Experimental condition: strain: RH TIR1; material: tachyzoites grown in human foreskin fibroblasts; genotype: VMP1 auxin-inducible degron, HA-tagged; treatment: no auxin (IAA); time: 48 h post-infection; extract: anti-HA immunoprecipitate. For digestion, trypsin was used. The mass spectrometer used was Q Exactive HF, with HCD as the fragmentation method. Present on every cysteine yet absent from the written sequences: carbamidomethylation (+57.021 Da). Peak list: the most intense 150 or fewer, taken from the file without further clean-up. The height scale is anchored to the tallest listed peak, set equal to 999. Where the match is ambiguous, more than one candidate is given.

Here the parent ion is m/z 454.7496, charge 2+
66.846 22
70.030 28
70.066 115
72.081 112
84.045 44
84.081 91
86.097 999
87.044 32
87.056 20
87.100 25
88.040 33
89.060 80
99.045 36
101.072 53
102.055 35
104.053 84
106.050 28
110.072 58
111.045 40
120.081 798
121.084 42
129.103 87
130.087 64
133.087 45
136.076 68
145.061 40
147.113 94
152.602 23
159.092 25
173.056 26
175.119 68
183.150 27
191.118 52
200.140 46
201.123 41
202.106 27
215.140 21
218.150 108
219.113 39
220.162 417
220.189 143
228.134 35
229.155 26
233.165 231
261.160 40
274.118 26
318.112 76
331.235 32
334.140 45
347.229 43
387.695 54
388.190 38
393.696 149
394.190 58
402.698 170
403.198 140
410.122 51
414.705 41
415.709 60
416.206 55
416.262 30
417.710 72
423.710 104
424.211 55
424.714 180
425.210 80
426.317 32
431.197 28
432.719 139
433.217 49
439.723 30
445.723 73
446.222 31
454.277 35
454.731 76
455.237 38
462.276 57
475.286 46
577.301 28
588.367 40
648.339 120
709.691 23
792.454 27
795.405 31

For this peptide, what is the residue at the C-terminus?
K, that is, lysine.

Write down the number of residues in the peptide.
8 residues.

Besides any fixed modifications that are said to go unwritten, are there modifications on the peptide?
No, none to report.

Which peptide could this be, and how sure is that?
LFADMLAK (very strong, 99%)

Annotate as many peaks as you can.
84.081	imm. K-NH3
86.097	imm. L/I
87.100	imm. L/I 13C
88.040	imm. D
104.053	imm. M
120.081	imm. F
121.084	imm. F 13C
129.103	y1-H2O
130.087	y1-NH3
147.113	y1
191.118	int FA-CO
200.140	y2-H2O
201.123	y2-NH3
218.150	y2
219.113	int FA
233.165	a2
261.160	b2
318.112	int ADM
331.235	y3
334.140	int FAD
431.197	int ADML
462.276	y4
577.301	y5
648.339	y6
795.405	y7

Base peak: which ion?
m/z 86.097 is labelled imm. L/I, which refers to the immonium ion of leucine or isoleucine.

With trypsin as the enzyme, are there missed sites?
Count: 0.

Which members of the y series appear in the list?
y1, y2, y3, y4, y5, y6 and y7.

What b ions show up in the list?
b2.